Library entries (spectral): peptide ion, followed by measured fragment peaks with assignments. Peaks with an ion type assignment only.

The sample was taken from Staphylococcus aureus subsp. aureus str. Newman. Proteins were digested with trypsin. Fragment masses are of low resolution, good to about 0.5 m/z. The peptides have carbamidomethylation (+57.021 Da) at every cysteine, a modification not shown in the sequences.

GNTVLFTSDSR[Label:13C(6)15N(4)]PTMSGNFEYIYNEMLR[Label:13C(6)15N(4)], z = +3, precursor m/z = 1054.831
672.4, 15% y5
715.5, 9% b7-H2O
835.5, 45% y6
836.5, 14% y6 isotope
948.7, 25% y7
949.6, 12% y7 isotope
962.1, 26% b18²⁺
988.3, 56% y16²⁺
1026.9, 13% b19²⁺
1108.4, 14% b20²⁺
1111.7, 33% y8
1112.6, 11% y8 isotope
1114.7, 27% y18²⁺
1155.9, 14% b21-H2O²⁺
1164.8, 16% b21²⁺
1172.0, 21% y19²⁺
1188.7, 31% b11
1189.7, 9% b11 isotope
1215.9, 67% y20²⁺
1240.6, 22% y9
1246.5, 15% b22²⁺
1266.3, 64% y21²⁺
1340.0, 100% y22²⁺
1387.4, 27% y23-H2O²⁺ or y10
1396.4, 86% y23²⁺
1446.1, 12% y24²⁺
1483.8, 11% y11-H2O
Posterior probability: 0.99